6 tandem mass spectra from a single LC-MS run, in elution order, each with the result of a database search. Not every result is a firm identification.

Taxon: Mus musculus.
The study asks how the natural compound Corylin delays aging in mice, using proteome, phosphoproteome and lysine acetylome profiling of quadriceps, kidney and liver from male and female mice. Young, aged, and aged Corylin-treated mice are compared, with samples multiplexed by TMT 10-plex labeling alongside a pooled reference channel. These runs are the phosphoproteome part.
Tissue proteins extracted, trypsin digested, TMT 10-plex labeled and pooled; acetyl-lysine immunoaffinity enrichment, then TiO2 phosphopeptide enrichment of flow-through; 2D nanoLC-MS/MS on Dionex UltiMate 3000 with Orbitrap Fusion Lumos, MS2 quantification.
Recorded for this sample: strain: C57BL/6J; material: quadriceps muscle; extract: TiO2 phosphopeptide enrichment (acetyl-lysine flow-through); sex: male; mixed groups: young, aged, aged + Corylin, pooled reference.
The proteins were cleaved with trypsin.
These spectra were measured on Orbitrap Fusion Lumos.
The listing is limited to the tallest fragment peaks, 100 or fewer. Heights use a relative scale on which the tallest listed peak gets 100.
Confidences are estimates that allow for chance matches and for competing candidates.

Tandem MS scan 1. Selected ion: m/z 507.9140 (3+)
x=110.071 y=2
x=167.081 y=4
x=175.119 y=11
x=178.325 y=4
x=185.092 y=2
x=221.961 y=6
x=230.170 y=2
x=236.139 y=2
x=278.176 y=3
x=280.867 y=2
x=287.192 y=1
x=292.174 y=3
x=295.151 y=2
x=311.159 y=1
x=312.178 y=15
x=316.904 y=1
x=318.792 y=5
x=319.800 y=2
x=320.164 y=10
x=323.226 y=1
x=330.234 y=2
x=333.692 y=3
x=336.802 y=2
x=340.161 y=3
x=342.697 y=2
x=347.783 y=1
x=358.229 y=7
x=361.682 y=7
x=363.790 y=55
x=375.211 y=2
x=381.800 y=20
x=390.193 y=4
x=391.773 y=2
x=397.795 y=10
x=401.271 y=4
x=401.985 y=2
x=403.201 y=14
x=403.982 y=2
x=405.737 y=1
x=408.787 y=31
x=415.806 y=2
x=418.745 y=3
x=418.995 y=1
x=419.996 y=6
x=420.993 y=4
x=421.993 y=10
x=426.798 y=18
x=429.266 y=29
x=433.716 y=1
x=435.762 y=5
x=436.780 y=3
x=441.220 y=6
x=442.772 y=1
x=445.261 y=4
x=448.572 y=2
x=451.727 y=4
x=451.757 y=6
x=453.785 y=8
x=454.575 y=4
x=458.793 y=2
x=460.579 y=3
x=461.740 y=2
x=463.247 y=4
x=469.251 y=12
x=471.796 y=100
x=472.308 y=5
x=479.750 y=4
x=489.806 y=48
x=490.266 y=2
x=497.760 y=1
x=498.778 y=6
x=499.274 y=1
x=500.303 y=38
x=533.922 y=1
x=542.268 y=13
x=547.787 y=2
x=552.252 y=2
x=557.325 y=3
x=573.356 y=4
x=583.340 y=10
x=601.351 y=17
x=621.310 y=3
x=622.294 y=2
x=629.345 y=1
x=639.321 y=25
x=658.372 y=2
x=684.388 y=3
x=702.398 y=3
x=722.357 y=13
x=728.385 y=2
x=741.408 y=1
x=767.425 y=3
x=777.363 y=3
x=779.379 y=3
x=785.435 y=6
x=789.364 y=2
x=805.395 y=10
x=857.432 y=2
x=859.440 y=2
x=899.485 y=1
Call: (tmt)-GAAATTT(ph)PTEHR
Confidence: 0.99
Lower-ranked matches: none close
Share of listed intensity explained: 33%; Precursor neutral mass: 1520.720 Da; Stretches of unproven order: none
Explained peaks: 110.07 -> imm(H) | 175.12 -> y1+ | 230.17 -> intact tag | 287.19 -> b1+ | 295.15 -> y2-NH3+ | 311.16 -> y5-H2O++ | 312.18 -> y2+ | 320.16 -> y5++ | 330.23 -> a2+ | 358.23 -> b2+ | 361.68 -> y6-H3PO4++ | 401.27 -> a3+ | 429.27 -> b3+ | 441.22 -> y3+ | 472.31 -> a4+ | 500.30 -> b4+ | 542.27 -> y4+ | 573.36 -> a5+ | 583.34 -> b5-H2O+ | 601.35 -> b5+ | 621.31 -> y5-H2O+ | 622.29 -> y5-NH3+ | 639.32 -> y5+ | 684.39 -> b6-H2O+ | 702.40 -> b6+ | 722.36 -> y6-H3PO4+ | 785.44 -> b7-H3PO4+

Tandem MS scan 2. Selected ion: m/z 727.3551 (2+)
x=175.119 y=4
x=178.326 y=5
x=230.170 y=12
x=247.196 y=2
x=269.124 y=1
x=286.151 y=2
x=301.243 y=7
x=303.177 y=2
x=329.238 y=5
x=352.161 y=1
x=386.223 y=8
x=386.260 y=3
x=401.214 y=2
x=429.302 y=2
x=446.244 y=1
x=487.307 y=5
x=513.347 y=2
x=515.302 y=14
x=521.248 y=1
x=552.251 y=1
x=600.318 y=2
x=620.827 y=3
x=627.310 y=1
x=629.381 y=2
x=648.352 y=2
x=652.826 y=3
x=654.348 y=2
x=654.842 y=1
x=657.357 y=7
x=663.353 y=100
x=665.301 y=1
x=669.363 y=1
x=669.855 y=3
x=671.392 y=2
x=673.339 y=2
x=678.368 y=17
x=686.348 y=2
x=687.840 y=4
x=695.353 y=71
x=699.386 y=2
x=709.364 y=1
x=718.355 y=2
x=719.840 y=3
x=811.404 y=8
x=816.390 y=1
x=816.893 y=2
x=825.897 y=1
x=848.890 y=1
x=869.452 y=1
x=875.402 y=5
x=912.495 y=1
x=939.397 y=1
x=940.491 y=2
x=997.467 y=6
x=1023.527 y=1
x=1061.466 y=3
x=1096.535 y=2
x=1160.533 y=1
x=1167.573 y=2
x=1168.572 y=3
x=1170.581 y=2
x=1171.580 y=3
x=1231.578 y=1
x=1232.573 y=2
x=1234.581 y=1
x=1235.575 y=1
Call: (tmt)-VGEPSM(ox)SAM(ox)QR
Confidence: 0.90
Lower-ranked matches: none close
Share of listed intensity explained: 38%; Precursor neutral mass: 1452.696 Da; Stretches of unproven order: P4-S5, M6-S7, A8-M9
Explained peaks: 175.12 -> y1+ | 230.17 -> intact tag | 286.15 -> y2-NH3+ | 301.24 -> a1+ | 303.18 -> y2+ | 329.24 -> b1+ | 386.26 -> b2+ | 487.31 -> a3+ | 515.30 -> b3+ | 521.25 -> y4+ | 671.39 -> a5+ | 695.35 -> p-CH4SO++ | 699.39 -> b5+ | 869.45 -> b7-CH4SO+ | 875.40 -> y8-CH4SO+ | 939.40 -> y8+ | 940.49 -> b8-CH4SO+ | 1061.47 -> y10-CH4SO+

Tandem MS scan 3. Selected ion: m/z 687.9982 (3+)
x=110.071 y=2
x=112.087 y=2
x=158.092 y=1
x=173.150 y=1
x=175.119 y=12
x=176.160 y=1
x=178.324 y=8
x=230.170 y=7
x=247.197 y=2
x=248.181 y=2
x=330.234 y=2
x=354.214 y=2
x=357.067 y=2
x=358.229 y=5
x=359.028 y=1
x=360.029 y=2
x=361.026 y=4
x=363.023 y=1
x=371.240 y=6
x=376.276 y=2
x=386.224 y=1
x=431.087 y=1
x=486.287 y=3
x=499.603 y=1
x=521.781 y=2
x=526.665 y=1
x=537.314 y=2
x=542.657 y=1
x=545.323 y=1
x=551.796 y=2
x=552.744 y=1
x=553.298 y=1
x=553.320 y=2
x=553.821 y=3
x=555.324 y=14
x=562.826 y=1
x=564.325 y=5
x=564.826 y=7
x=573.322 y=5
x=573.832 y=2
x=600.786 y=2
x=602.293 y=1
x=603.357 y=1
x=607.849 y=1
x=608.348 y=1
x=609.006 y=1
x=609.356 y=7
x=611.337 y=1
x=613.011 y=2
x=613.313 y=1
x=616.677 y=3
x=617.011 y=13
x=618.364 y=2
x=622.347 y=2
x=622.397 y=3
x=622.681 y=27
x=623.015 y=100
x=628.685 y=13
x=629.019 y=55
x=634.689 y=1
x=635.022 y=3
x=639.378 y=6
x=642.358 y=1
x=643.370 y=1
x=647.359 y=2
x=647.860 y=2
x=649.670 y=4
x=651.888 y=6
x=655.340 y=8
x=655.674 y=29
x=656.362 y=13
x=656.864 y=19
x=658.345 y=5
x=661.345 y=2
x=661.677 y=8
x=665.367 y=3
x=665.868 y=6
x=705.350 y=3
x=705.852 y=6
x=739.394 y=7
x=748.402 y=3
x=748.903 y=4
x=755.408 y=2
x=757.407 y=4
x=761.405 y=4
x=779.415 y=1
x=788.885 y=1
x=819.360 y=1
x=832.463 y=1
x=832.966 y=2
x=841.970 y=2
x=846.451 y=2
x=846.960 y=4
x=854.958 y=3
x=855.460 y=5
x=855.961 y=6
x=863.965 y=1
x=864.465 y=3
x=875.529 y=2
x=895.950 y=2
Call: (tmt)-QQSPS(ph)PIRHS(ph)PSPVR
Confidence: 0.75
Lower-ranked matches: (tmt)-QQS(ph)PSPIRHS(ph)PSPVR (prob. 0.20)
Precursor neutral mass: 2060.973 Da
Explained peaks (first sequence): 110.07 -> imm(H) | 112.09 -> imm(R-NH3) | 158.09 -> y1-NH3+ | 175.12 -> y1+ | 230.17 -> intact tag | 330.23 -> a1+ | 354.21 -> y3-NH3+ | 358.23 -> b1+ | 371.24 -> y3+ | 486.29 -> b2+ | 537.31 -> y5-H2O+ | 545.32 -> a3+ | 553.32 -> b8-H3PO4++ | 555.32 -> y5+ | 564.33 -> y10-H3PO4++ | 564.83 -> y10-H3PO4++ isotope | 573.32 -> b3+ | 613.31 -> y10++ | 655.34 -> p-H3PO4+++ | 705.35 -> b10-H3PO4++ | 705.85 -> b10-H3PO4++ isotope | 739.39 -> b5-H3PO4+ | 761.41 -> y7-H3PO4+ | 819.36 -> b5-H2O+

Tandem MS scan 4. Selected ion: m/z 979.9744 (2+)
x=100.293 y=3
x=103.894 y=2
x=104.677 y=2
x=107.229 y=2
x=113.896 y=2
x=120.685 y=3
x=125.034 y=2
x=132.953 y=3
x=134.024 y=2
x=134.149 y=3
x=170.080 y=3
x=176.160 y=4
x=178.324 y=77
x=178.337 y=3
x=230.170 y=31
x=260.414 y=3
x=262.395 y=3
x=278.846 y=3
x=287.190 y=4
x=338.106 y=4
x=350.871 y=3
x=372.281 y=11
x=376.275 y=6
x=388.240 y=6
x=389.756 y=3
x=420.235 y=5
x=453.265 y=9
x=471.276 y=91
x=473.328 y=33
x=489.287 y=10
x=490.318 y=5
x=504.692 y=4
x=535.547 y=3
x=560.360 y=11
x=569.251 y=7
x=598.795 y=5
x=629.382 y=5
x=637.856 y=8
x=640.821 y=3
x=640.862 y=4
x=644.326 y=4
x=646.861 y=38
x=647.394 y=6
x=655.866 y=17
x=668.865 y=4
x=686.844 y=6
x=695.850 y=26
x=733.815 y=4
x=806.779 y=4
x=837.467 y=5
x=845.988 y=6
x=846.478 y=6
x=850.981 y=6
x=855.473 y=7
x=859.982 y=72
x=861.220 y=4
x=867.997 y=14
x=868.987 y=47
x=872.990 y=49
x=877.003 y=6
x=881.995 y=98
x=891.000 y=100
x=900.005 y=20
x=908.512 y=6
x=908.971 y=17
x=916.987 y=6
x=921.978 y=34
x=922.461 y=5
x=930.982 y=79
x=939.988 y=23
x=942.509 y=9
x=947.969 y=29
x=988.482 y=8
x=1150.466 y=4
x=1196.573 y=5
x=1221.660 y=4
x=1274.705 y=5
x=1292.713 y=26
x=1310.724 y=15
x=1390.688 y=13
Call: (tmt)-GTT(ph)PPRSPES(ph)SPK(tmt)
Confidence: 0.45
Lower-ranked matches: (tmt)-GTT(ph)PPRS(ph)PESSPK(tmt) (prob. 0.45); (tmt)-GTT(ph)PPRSPESS(ph)PK(tmt) (prob. 0.05)
Precursor neutral mass: 1957.934 Da
Explained peaks (first sequence): 230.17 -> intact tag | 287.19 -> b1+ | 376.28 -> y1+ | 388.24 -> b2+ | 471.28 -> b3-H3PO4+ | 473.33 -> y2+ | 560.36 -> y3+ | 569.25 -> b3+ | 598.80 -> y8++ | 629.38 -> y4-H3PO4+ | 646.86 -> y10-H3PO4++ | 686.84 -> y10-H2O++ | 695.85 -> y10++ | 855.47 -> y6-H3PO4+ | 908.51 -> b7-H3PO4+ | 930.98 -> p-H3PO4++ | 942.51 -> y7-H3PO4+ | 988.48 -> b7-H2O+ | 1196.57 -> y8+ | 1292.71 -> y10-H3PO4+ | 1390.69 -> y10+

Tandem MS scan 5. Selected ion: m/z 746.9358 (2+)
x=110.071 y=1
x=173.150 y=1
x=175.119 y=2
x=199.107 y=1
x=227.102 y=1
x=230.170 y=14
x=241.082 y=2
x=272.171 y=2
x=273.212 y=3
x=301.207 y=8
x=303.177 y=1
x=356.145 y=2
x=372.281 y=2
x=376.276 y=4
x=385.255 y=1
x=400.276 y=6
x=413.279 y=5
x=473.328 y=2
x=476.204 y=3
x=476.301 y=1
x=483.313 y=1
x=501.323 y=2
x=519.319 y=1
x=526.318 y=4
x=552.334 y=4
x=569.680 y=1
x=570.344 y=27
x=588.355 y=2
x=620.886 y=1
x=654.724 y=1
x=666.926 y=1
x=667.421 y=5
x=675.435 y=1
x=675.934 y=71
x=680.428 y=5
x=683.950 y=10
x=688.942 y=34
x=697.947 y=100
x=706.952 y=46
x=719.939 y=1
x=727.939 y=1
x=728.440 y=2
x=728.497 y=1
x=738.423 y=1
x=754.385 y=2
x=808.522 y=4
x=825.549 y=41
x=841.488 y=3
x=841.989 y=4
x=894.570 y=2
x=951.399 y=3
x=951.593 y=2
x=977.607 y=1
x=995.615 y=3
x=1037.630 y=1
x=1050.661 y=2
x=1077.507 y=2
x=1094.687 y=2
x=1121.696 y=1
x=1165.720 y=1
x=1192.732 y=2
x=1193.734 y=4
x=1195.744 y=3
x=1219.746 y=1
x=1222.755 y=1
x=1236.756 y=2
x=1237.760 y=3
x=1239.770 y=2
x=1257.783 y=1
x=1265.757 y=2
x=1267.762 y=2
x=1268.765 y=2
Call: (tmt)-AVTS(ph)PPRVK(tmt)
Confidence: 0.99
Lower-ranked matches: none close
Share of listed intensity explained: 46%; Precursor neutral mass: 1491.857 Da; Stretches of unproven order: P6-V8
Explained peaks: 230.17 -> intact tag | 273.21 -> a1+ | 301.21 -> b1+ | 372.28 -> a2+ | 376.28 -> y1+ | 400.28 -> b2+ | 413.28 -> y5++ | 473.33 -> a3+ | 483.31 -> b3-H2O+ | 501.32 -> b3+ | 570.34 -> b4-H3PO4+ | 697.95 -> p-H3PO4++ | 728.50 -> y4+ | 738.42 -> p-NH3++ | 808.52 -> y5-NH3+ | 825.55 -> y5+ | 894.57 -> y6-H3PO4+ | 995.62 -> y7-H3PO4+ | 1094.69 -> y8-H3PO4+

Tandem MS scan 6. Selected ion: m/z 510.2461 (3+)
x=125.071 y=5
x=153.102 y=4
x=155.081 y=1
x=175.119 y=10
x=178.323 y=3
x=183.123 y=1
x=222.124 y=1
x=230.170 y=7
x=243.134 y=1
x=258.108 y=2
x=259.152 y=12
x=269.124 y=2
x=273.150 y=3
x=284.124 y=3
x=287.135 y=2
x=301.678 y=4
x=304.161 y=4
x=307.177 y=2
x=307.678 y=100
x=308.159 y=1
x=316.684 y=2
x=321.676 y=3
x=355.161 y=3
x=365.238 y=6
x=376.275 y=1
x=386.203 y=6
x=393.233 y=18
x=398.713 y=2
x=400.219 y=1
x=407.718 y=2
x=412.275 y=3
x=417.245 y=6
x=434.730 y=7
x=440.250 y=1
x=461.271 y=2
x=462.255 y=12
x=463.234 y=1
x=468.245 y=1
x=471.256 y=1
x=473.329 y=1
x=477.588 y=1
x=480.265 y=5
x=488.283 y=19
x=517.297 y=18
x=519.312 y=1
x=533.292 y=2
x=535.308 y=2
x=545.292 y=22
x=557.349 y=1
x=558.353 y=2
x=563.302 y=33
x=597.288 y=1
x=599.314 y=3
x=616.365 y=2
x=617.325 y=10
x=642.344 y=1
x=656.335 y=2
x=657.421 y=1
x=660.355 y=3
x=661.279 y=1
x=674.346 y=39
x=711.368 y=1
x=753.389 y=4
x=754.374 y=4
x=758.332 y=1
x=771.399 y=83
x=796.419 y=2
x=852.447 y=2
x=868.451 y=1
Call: (tmt)-YST(ph)PPGEALER
Confidence: 0.95
Lower-ranked matches: none close
Share of listed intensity explained: 58%; Precursor neutral mass: 1527.716 Da; Stretches of unproven order: none
Explained peaks: 155.08 -> PG internal | 175.12 -> y1+ | 230.17 -> intact tag | 243.13 -> LE internal | 258.11 -> GEA internal | 284.12 -> PGE internal | 287.14 -> y2-NH3+ | 304.16 -> y2+ | 355.16 -> PGEA internal | 365.24 -> a1+ | 386.20 -> y7++ | 393.23 -> b1+ | 400.22 -> y3-NH3+ | 417.25 -> y3+ | 434.73 -> y8++ | 462.26 -> b2-H2O+ | 468.25 -> PGEAL internal | 471.26 -> y4-NH3+ | 477.59 -> p-H3PO4+++ | 480.27 -> b2+ | 488.28 -> y4+ | 563.30 -> b3-H3PO4+ | 597.29 -> PGEALE internal | 599.31 -> y5-H2O+ | 617.33 -> y5+ | 656.34 -> y6-H2O+ | 660.36 -> b4-H3PO4+ | 661.28 -> b3+ | 674.35 -> y6+ | 753.39 -> y7-H2O+ | 754.37 -> y7-NH3+ | 758.33 -> b4+ | 771.40 -> y7+ | 868.45 -> y8+